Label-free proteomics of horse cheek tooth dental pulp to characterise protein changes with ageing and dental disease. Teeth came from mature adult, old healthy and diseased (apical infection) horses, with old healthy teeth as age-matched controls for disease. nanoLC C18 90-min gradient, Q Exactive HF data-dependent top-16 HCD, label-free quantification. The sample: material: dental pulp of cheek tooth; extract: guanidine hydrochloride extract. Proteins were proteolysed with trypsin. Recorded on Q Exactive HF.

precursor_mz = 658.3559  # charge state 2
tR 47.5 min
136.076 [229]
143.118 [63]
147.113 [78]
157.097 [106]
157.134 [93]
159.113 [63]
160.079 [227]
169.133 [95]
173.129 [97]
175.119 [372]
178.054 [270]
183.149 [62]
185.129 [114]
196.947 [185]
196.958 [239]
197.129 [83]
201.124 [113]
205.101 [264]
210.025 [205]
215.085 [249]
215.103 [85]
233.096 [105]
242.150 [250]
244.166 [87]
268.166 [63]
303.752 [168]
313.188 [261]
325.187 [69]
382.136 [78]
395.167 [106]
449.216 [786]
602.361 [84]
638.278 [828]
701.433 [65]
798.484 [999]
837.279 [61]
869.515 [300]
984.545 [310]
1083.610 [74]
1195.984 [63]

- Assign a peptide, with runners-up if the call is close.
  MTVDAPVGSVALR
Confidence: 0.99

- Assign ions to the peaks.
  y8: 798.484
y1: 175.119
y10: 984.545
y9: 869.515
a2: 205.101
b2-H2O: 215.085
b2: 233.096
y6: 602.361
y11: 1083.610
internal APVG: 325.187
y7: 701.433
internal APV: 268.166

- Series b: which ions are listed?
  b2.